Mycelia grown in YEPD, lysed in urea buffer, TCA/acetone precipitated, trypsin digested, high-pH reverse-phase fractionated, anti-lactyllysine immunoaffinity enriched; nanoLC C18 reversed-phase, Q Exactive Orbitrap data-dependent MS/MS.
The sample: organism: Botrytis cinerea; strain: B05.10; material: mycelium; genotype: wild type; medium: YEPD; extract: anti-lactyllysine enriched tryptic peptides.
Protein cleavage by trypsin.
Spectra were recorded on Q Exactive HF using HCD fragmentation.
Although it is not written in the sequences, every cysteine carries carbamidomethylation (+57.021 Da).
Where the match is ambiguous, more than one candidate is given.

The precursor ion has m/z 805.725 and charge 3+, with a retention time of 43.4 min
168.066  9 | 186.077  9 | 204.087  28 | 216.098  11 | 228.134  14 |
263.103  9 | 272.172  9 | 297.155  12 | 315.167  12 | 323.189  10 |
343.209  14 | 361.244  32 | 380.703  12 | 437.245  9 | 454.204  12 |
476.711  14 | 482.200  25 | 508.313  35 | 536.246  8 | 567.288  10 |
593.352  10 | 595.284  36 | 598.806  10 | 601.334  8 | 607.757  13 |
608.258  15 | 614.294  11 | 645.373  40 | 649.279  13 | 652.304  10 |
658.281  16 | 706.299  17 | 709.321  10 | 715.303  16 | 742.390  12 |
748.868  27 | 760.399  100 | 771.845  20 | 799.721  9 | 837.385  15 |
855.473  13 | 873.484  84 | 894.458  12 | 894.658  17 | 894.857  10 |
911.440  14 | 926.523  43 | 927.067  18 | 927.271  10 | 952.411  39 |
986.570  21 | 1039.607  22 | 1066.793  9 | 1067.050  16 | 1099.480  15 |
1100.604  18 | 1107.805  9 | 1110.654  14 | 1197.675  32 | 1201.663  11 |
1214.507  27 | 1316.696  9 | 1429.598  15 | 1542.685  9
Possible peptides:
#1 AGDTHLGGQDFDTNLLDHFK[hydroxyisobutyryl]K (confidence 0.90)
PTMs: hydroxyisobutyrylation on K20 | Molecular formula: C106H159N29O36 | Calculated mass: 2414.1503 Da | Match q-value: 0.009 | Neutral mass: 2414.153 Da | Termini: one end was not made by the enzyme
Assignments: 361.244 [y2] | 508.313 [y3] | 645.373 [y4] | 323.189 [y4++] | 760.399 [y5] | 380.703 [y5++] | 873.484 [y6] | 437.245 [y6++] | 986.570 [y7] | 1100.604 [y8] | 1201.663 [y9] | 601.334 [y9++] | 1316.696 [y10] | 482.200 [b5] | 595.284 [b6] | 652.304 [b7] | 709.321 [b8] | 837.385 [b9] | 952.411 [b10] | 476.711 [b10++] | 1099.480 [b11] | 1214.507 [b12] | 607.757 [b12++] | 658.281 [b13++] | 1429.598 [b14] | 715.303 [b14++] | 1542.685 [b15] | 771.845 [b15++] | 742.390 [y5-H2O] | 855.473 [y6-H2O] | 649.279 [b13-H2O++] | 706.299 [b14-H2O++] | 216.098 [a3] | 454.204 [a5] | 567.288 [a6] | 799.721 [precursor-H2O+++] | 228.134 [int. NL] | 263.103 [int. DF] | 614.294 [int. DHFK[hydroxyisobutyryl]] | 608.258 [b12++ isotope]